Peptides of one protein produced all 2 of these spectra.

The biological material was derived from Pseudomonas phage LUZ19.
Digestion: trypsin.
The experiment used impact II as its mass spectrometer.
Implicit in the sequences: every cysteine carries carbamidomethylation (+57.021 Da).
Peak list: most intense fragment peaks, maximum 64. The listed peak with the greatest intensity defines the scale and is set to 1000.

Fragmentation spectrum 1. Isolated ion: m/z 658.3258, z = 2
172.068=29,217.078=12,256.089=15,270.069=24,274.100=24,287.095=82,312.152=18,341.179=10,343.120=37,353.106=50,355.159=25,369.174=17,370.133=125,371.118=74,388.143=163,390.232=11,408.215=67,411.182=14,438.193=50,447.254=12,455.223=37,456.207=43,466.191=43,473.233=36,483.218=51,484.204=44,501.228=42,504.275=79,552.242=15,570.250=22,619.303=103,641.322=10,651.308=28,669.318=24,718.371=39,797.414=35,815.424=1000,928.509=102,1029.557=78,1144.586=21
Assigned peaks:
y4 390.232
y5 +G 447.254
y6 +G 504.275
y7 +D 619.303
y8 +V 718.371
y9 +P 815.424
y9(2+) 408.215
y10 +L 928.509
y11 +T 1029.557
y12 +D 1144.586
b3 +NGD 287.095
b4 +T 388.143
b5 +L 501.228
y9-18 797.414
b3-17 270.069
b4-18 370.133
b4-17 371.118
b5-18 483.218
b5-17 484.204
a5 473.233
internal GDT 274.100
internal PVD 312.152
internal PVDG 369.174
Candidate sequences: {"NGDTLPVDGGGSVK": 0.99}

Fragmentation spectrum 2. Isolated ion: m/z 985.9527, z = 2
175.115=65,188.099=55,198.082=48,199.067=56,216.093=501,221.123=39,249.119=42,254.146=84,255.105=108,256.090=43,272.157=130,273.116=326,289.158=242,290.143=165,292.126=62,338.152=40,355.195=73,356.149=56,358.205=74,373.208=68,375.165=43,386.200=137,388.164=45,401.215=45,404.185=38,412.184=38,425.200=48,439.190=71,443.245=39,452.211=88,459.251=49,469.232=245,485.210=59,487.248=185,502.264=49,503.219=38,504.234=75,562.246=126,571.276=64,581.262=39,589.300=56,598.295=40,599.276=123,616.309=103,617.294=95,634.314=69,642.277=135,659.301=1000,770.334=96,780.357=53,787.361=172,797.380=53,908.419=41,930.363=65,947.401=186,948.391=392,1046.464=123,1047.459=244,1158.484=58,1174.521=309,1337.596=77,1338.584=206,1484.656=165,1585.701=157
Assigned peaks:
y1 +R 175.115
y2 +N 289.158
y3 +D 404.185
y5 +GT 562.246
y6 +P 659.301
y7 +Q 787.361
y8 +C 947.401
y9 +V 1046.464
y10 +Q 1174.521
y11 +Y 1337.596
y12 +F 1484.656
y13 +T 1585.701
b2 +NT 216.093
b3 +G 273.116
b4 +L 386.200
b5 +T 487.248
b6 +F 634.314
b7 +Y 797.380
y6-17 642.277
y7-17 770.334
y8-17 930.363
b2-18 198.082
b2-17 199.067
b3-18 255.105
b3-17 256.090
b5-18 469.232
b6-18 616.309
b6-17 617.294
b7-17 780.357
b8-17 908.419
a2 188.099
a4 358.205
a5 459.251
internal TGL-18 254.146
internal TGL 272.157
internal YQ 292.126
internal TGLT 373.208
internal QVC 388.164
internal TFY 412.184
Candidate sequences: {"NTGLTFYQVCQPGTDNR": 0.99}

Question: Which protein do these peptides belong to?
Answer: Phage particle protein (gp47, A9J7E3).

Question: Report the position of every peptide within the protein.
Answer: NTGLTFYQVCQPGTDNR (13-29), NGDTLPVDGGGSVK (73-86).

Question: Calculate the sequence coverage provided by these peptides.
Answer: Covered: 31 of 104 residues = 30%.